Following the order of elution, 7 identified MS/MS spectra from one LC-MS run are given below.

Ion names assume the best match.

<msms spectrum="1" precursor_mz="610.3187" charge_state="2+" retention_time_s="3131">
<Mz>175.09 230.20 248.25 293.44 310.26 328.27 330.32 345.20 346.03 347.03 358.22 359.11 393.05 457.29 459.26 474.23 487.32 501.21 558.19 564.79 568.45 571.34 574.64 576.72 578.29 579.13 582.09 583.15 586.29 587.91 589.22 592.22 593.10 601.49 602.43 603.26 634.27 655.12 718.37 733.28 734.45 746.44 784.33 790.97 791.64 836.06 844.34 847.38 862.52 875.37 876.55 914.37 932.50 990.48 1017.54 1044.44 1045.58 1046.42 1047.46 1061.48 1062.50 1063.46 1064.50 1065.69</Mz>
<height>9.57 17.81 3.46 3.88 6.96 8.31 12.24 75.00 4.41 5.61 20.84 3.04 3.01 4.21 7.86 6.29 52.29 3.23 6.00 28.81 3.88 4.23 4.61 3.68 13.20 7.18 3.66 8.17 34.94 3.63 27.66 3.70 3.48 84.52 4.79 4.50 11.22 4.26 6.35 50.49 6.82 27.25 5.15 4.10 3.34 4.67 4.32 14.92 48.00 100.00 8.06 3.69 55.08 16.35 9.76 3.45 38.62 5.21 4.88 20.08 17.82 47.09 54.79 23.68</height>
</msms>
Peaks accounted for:
y(1) 175.09
y(3) 345.20
y(4) 474.23
y(5) 634.27
y(6) 733.28
y(7) 862.52
b(1) 358.22
b(2) 487.32
b(3) 586.29
b(4) 746.44
b(5) 875.37
b(6) 932.50
b(7) 1045.58
y(3)-17 328.27
y(4)-17 457.29
y(7)-18 844.34
b(3)-18 568.45
b(6)-18 914.37
a(1) 330.32
a(2) 459.26
a(3) 558.19
a(4) 718.37
a(5) 847.38
a(7) 1017.54
p-18^2 601.49
b(1)+i 359.11
y(6)+i 734.45
b(5)+i 876.55
b(7)+i 1046.42
Putative peptide: [TMT6plex]-QEVC[Carbamidomethyl]EGLR
Conf.: 99%
Close rivals: none close
Mods: a TMT 6/10/11-plex tag on the N-terminus and carbamidomethylation on C4; Matched intensity: 65%; From protein: Alpha-actinin A (PAPYR_10900, A0ABQ8U4V7); Residues: 1304-1311; Species: Paratrimastix pyriformis

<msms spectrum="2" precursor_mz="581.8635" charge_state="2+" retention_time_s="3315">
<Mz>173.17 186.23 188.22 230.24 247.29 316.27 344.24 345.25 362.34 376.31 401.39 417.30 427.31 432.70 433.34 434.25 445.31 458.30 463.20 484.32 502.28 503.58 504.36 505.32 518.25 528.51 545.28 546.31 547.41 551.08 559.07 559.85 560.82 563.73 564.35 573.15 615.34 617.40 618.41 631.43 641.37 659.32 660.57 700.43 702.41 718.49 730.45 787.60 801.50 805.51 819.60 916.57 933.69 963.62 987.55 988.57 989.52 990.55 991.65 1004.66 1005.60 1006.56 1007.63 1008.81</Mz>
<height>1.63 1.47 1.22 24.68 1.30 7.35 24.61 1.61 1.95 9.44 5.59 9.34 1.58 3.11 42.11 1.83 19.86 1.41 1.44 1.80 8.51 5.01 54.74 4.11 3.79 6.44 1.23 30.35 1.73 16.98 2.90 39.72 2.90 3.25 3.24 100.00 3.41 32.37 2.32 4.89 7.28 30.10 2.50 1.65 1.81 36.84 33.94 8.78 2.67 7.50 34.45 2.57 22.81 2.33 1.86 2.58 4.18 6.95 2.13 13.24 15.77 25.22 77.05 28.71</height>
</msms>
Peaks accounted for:
y(1) 376.31
y(2) 433.34
y(3) 504.36
y(4) 617.40
y(5) 718.49
y(6) 819.60
b(1) 344.24
b(2) 445.31
b(3) 546.31
b(4) 659.32
b(5) 730.45
b(6) 787.60
y(6)-18 801.50
b(2)-18 427.31
b(4)-18 641.37
a(1) 316.27
a(2) 417.30
a(3) 518.25
a(4) 631.43
p-18^2 573.15
y(2)+i 434.25
y(3)+i 505.32
b(3)+i 547.41
y(4)+i 618.41
Putative peptide: [TMT6plex]-NTTLAGK[TMT6plex]
Conf.: 99%
Close rivals: none close
Mods: a TMT 6/10/11-plex tag on the N-terminus and a TMT 6/10/11-plex tag on K7; Matched intensity: 58%; From protein: Glutamate dehydrogenase (PAPYR_6291, A0ABQ8UHX7); Residues: 225-231; Species: Paratrimastix pyriformis

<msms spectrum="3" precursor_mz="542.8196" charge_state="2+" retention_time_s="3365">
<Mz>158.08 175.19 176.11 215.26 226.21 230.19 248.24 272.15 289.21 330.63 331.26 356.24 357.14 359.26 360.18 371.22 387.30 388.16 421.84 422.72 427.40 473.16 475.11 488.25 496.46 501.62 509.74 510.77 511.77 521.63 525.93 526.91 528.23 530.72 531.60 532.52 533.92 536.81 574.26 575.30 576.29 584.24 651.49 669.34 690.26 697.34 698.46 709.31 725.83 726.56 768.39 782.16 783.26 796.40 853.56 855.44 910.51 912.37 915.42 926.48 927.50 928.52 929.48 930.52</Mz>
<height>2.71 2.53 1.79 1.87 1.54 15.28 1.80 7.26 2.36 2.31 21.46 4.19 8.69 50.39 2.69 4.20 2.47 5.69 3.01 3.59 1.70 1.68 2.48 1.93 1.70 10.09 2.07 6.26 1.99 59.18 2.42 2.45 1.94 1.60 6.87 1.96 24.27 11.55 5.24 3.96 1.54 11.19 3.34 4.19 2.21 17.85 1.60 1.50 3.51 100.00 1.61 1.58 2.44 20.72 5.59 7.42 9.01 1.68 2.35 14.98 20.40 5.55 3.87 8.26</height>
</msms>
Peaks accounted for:
y(1) 175.19
y(3) 289.21
y(4) 388.16
y(7) 726.56
b(1) 359.26
b(3) 584.24
b(4) 697.34
b(5) 796.40
b(6) 853.56
b(7) 910.51
y(1)-17 158.08
y(3)-17 272.15
y(4)-17 371.22
a(1) 331.26
p-18^2 533.92
b(1)+i 360.18
b(4)+i 698.46
Putative peptide: [TMT6plex]-EPQIVGGR
Conf.: 99%
Close rivals: none close
Mods: a TMT 6/10/11-plex tag on the N-terminus; Matched intensity: 53%; From protein: protein-tyrosine-phosphatase (PAPYR_1863, A0ABQ8UYB5); Residues: 315-322; Species: Paratrimastix pyriformis

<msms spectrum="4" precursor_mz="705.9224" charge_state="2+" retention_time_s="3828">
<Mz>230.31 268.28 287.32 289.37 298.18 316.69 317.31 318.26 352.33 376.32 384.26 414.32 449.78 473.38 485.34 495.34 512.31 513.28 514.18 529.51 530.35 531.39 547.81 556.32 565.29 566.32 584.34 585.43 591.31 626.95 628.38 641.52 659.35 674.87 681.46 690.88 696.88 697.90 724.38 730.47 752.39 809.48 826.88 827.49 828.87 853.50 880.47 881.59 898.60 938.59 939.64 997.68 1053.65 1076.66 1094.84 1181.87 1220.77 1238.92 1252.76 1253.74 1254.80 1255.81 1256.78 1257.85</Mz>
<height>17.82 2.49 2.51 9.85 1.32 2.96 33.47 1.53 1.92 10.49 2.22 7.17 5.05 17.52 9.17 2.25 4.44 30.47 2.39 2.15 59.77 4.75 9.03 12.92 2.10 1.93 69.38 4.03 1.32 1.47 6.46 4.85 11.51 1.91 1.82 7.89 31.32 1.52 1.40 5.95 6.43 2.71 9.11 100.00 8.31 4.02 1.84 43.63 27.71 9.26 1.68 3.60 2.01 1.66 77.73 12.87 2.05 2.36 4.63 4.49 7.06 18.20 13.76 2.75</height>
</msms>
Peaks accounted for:
y(1) 376.32
y(2) 473.38
y(3) 530.35
y(4) 659.35
y(5) 730.47
y(6) 827.49
y(7) 898.60
y(7)^2 449.78
y(8) 997.68
y(9) 1094.84
y(9)^2 547.81
b(1) 317.31
b(2) 414.32
b(3) 513.28
b(4) 584.34
b(5) 681.46
b(6) 752.39
b(7) 881.59
b(8) 938.59
y(3)-18 512.31
y(4)-18 641.52
y(6)-18 809.48
y(9)-18 1076.66
b(3)-18 495.34
a(1) 289.37
a(3) 485.34
a(4) 556.32
a(7) 853.50
p-18^2 696.88
b(3)+i 514.18
y(3)+i 531.39
b(4)+i 585.43
b(8)+i 939.64
Putative peptide: [TMT6plex]-SPVAPAEGPK[TMT6plex]
Conf.: 99%
Close rivals: none close
Mods: a TMT 6/10/11-plex tag on the N-terminus and a TMT 6/10/11-plex tag on K10; Matched intensity: 81%; From protein: Nucleolin S homeolog (PAPYR_8034, A0ABQ8UBH7); Residues: 442-451; Species: Paratrimastix pyriformis

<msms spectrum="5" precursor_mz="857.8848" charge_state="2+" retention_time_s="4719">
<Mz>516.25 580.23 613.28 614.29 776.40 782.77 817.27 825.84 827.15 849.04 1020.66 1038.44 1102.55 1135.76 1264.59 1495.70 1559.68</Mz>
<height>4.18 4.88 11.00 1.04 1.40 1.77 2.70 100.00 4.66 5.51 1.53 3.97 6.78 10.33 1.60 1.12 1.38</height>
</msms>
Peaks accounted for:
y(4) 580.23
y(8) 1102.55
b(4) 613.28
b(5) 776.40
b(7) 1020.66
b(8) 1135.76
b(9) 1264.59
p-18^2 849.04
b(4)+i 614.29
Putative peptide: [TMT6plex]-GPNDYMLDEM[Oxidation]ER
Conf.: 90%
Close rivals: none close
Mods: a TMT 6/10/11-plex tag on the N-terminus and oxidation on M10; Matched intensity: 27%; From protein: T-complex protein 1 subunit alpha (PAPYR_5916, A0ABQ8UGI0); Residues: 767-778; Species: Paratrimastix pyriformis

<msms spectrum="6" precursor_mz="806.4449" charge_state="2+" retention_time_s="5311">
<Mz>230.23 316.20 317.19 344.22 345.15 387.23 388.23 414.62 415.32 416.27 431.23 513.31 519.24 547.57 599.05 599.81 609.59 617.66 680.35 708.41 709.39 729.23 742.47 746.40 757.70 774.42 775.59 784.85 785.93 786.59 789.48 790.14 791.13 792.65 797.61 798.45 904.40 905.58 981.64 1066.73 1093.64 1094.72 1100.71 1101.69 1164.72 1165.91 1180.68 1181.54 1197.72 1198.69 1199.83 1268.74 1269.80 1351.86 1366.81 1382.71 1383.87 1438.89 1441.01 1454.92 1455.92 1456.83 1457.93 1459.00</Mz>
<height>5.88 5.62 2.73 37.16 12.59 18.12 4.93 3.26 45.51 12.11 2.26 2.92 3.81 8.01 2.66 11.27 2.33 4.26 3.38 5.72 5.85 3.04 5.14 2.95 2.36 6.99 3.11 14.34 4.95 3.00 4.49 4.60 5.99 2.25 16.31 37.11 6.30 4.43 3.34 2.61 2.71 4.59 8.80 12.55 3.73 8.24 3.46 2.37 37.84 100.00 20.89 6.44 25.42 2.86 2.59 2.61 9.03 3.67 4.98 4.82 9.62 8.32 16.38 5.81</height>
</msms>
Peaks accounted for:
y(4) 519.24
y(6) 746.40
y(10) 1100.71
y(11) 1197.72
y(11)^2 599.81
y(12) 1268.74
b(1) 344.22
b(2) 415.32
b(5) 708.41
b(9) 1093.64
b(10) 1164.72
y(3)-17 431.23
y(11)-17 1180.68
b(6)-17 792.65
a(1) 316.20
a(2) 387.23
p-18^2 797.61
b(2)+i 416.27
y(11)-17+i 1181.54
Putative peptide: [TMT6plex]-NAPPVTGNIAWSR
Conf.: 99%
Close rivals: none close
Mods: a TMT 6/10/11-plex tag on the N-terminus; Matched intensity: 36%; From protein: Dynein heavy chain 8 (PAPYR_5947, A0ABQ8ULL9); Residues: 119-131; Species: Paratrimastix pyriformis

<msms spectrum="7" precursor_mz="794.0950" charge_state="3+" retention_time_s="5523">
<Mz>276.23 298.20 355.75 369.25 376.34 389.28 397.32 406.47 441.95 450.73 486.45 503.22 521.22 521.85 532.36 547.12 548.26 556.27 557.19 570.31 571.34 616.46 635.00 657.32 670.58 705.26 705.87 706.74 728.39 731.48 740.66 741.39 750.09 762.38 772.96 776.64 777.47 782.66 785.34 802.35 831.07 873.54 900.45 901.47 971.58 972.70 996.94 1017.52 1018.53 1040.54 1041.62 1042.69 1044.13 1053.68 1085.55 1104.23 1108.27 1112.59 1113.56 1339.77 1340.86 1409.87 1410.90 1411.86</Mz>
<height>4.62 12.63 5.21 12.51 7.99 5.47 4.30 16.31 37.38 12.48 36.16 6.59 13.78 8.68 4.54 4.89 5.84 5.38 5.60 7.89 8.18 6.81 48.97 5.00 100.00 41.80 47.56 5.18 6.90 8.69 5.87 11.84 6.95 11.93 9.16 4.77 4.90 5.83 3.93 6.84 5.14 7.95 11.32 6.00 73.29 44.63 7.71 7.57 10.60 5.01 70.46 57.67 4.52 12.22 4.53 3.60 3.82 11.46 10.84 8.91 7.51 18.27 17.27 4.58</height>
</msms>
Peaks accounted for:
y(2) 276.23
y(3) 389.28
y(6) 616.46
y(7) 731.48
y(8) 802.35
y(9) 873.54
y(11) 1041.62
y(11)^2 521.22
y(12) 1112.59
y(12)^2 557.19
y(15) 1409.87
y(15)^2 705.87
y(17)^2 776.64
b(4) 556.27
b(5) 657.32
b(6) 728.39
b(8) 900.45
b(8)^2 450.73
b(9) 971.58
b(9)^2 486.45
b(12)^2 635.00
b(13) 1339.77
b(13)^2 670.58
b(22)-18^2 1044.13
b(8)+i 901.47
b(9)+i 972.70
y(11)+i 1042.69
b(13)+i 1340.86
y(15)+i 1410.90
Putative peptide: [TMT6plex]-SAPATATAAPEAAPAAADGGLITR
Conf.: 99%
Close rivals: none close
Mods: a TMT 6/10/11-plex tag on the N-terminus; Matched intensity: 67%; From protein: Vacuolar protein sorting-associated protein 13a (PAPYR_9288, A0ABQ8UEC9); Residues: 2413-2436; Species: Paratrimastix pyriformis

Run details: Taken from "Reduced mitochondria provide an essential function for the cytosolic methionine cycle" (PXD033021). The sample derives from Paratrimastix pyriformis. Sample details: material: cells; tmt channels: differential centrifugation subcellular fractions (LOPIT). The sample was digested using trypsin. The instrument in this experiment was Orbitrap Fusion; ions were fragmented by CID. Low-resolution MS/MS; allow 0.5 m/z on fragment masses.